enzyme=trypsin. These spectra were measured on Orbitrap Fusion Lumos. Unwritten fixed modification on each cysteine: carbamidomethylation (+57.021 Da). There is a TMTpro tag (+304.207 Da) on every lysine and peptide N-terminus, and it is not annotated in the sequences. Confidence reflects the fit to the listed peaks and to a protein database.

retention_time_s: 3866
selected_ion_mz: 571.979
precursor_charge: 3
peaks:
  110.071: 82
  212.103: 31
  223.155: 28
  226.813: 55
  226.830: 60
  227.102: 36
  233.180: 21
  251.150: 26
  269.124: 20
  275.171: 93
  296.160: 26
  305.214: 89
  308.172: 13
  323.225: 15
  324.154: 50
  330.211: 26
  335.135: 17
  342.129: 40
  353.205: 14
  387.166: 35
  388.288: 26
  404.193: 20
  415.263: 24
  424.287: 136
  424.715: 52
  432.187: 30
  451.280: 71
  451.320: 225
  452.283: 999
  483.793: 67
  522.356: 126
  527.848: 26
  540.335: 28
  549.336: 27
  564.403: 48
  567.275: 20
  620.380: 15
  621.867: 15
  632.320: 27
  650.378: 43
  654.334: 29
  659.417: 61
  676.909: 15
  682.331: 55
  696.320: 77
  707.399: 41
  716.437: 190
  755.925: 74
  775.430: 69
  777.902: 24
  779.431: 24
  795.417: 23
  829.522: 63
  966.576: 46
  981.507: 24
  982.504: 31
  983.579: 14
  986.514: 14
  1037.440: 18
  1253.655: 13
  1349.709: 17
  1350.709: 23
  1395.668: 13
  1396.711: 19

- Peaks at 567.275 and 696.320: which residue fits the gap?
  For a gap of 129.045, the match is glutamate (E), with residue mass 129.043.

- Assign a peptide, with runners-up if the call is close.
  DM[Oxidation]EPEDLLK
P(correct): 0.95
Could also be: nothing close

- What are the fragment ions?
  y(1) 451.320
y(2) 564.403
b(2) 567.275
b(3) 696.320
b(6) 1037.440
b(3)-CH4SO 632.320
internal-PED 342.129
cleaved tag 305.214
Likely also present: FPPEPNGYLHLGHAK/4 at m/z 572.07, with y(2) 522.356, b(2) 549.336, y(3) 659.417, y(4) 716.437, b(4) 775.430, y(5) 829.522, y(6) 966.576